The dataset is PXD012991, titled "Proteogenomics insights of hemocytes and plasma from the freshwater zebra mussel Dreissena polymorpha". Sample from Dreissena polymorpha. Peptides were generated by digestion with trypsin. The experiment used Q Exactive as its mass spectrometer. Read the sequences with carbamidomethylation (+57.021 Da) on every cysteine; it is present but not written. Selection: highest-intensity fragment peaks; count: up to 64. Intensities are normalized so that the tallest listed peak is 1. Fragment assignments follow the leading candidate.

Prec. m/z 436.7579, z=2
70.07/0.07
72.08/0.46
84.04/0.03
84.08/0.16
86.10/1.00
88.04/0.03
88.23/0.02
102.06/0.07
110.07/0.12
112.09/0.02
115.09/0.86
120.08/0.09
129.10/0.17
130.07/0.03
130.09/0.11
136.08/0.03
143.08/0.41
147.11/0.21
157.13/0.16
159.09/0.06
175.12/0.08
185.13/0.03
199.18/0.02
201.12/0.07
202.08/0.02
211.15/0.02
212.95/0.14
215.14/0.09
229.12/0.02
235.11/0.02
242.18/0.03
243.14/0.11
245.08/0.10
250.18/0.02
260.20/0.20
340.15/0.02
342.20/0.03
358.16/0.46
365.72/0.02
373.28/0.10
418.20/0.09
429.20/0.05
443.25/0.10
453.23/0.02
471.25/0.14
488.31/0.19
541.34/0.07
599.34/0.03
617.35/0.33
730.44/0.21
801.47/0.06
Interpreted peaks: 147.11 is y(1), 260.20 is y(2), 373.28 is y(3), 488.31 is y(4), 617.35 is y(5), 730.44 is y(6), 365.72 is y(6)^2+, 801.47 is y(7), 143.08 is b(2), 129.10 is y(1)-H2O, 130.09 is y(1)-NH3, 242.18 is y(2)-H2O, 599.34 is y(5)-H2O, 115.09 is a(2), 157.13 is AL-CO internal, 185.13 is AL internal, 201.12 is DL-CO internal, 215.14 is LE-CO internal, 229.12 is DL internal, 243.14 is LE internal, 245.08 is ED internal, 340.15 is LED-H2O internal, 342.20 is DLL internal, 358.16 is LED internal, 429.20 is ALED internal, 471.25 is LEDL internal, 84.04 is Imm-E-H2O, 84.08 is Imm-K-NH3, 86.10 is Imm-L/I, 88.04 is Imm-D, 102.06 is Imm-E
Best candidate: AALEDLLK
Probability: 99%
PTMs: none
Elemental formula: C39H69N9O13
Precursor mass error: -0.3 ppm
Intensity explained: 79%
Order taken from the database: none